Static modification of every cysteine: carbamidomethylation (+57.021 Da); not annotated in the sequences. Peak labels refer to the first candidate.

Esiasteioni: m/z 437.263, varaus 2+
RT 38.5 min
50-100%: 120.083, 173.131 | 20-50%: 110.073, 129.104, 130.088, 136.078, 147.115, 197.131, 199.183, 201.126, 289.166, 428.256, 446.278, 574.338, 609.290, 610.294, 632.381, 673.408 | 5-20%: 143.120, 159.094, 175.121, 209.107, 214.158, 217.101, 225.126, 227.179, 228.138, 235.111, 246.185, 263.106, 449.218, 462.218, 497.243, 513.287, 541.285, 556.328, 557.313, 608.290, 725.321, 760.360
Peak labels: 175.121 is y1, 446.278 is y4, 574.338 is y5, 673.408 is y6, 201.126 is b2, 428.256 is b4, 556.328 is y5-H2O, 557.313 is y5-NH3, 173.131 is a2
Best candidate: SLVQTIGR (very likely)
Modified residues: none
Monoisotopic mass: 872.5080 Da
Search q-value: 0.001
Measured neutral mass: 872.511 Da

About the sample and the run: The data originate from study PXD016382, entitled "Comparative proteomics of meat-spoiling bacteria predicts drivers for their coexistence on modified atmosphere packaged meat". Sample conditions: material: bacterial cells; medium: meat simulation medium; time: exponential growth phase. Digestion was done with trypsin. Spectra from Q Exactive HF-X, fragmentation method HCD.